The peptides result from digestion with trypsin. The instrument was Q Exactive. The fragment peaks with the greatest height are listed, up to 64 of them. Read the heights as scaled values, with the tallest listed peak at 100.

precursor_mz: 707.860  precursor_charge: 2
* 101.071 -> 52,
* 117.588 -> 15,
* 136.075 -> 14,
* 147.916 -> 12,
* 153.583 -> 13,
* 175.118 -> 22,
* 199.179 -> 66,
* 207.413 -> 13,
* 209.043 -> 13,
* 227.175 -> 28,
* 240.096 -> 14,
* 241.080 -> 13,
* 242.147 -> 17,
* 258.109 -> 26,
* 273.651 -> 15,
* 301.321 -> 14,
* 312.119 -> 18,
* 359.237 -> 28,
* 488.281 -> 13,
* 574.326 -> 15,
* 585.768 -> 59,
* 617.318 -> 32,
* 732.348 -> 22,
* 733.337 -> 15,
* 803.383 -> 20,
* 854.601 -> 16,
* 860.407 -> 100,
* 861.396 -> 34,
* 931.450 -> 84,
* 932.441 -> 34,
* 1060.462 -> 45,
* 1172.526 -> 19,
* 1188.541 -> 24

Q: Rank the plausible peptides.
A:
1) LLQEAGADEELAR | 99%

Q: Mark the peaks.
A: 101.071 (imm(Q)); 175.118 (y1); 199.179 (a2); 227.175 (b2); 240.096 (int(QE-H2O)); 242.147 (int(LQ)); 258.109 (int(QE)); 359.237 (y3); 488.281 (y4); 585.768 (y11-H2O 2+); 617.318 (y5); 732.348 (y6); 803.383 (y7); 860.407 (y8); 931.450 (y9); 1188.541 (y11)

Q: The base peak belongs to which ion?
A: The signal at m/z 860.407 is annotated y8: the last 8 residues (GADEELAR), charge 1+.

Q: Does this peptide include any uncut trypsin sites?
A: No missed sites.

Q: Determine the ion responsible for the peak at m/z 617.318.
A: At m/z 617.318: y5, corresponding to the last 5 residues (EELAR), charge 1+.